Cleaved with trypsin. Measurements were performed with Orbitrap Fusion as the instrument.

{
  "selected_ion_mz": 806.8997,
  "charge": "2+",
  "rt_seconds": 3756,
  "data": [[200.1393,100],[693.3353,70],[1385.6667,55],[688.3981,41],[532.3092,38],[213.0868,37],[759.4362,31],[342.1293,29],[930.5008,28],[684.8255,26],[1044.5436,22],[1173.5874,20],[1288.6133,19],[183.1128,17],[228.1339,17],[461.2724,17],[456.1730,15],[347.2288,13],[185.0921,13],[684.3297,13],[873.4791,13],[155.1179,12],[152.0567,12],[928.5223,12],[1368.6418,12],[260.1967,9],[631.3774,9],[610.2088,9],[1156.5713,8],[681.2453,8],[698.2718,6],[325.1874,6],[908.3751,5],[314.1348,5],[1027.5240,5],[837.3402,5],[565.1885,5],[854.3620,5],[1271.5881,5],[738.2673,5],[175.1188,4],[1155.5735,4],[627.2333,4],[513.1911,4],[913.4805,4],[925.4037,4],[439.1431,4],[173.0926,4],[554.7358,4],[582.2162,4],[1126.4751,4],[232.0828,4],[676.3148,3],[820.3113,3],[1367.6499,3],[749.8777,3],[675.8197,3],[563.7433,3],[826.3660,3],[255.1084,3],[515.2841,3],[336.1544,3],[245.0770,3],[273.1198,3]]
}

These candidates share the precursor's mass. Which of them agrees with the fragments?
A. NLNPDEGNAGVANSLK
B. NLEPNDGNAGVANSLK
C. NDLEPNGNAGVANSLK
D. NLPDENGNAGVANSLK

Candidate D, NLPDENGNAGVANSLK. For the b and y ions, the match counts are 15 for A, 15 for B, 13 for C and 19 for D.

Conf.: high, 99%
Identified fragments: 185.0921 internal-PD-CO | 200.1393 a2 | 213.0868 internal-PD | 228.1339 b2 | 245.0770 internal-DE | 255.1084 internal-ANS-H2O | 260.1967 y2 | 273.1198 internal-ANS | 325.1874 b3 | 342.1293 internal-PDE | 347.2288 y3 | 456.1730 internal-PDEN | 461.2724 y4 | 513.1911 internal-PDENG | 515.2841 y5-NH3 | 532.3092 y5 | 627.2333 internal-PDENGN | 631.3774 y6 | 684.3297 y14-H2O++ | 684.8255 y14-NH3++ | 688.3981 y7 | 693.3353 y14++ | 749.8777 y15++ | 759.4362 y8 | 826.3660 a8 | 837.3402 b8-NH3 | 854.3620 b8 | 873.4791 y9 | 908.3751 b9-NH3 | 913.4805 y10-NH3 | 925.4037 b9 | 930.5008 y10 | 1027.5240 y11-NH3 | 1044.5436 y11 | 1155.5735 y12-H2O | 1173.5874 y12 | 1271.5881 y13-NH3 | 1288.6133 y13 | 1367.6499 y14-H2O | 1368.6418 y14-NH3 | 1385.6667 y14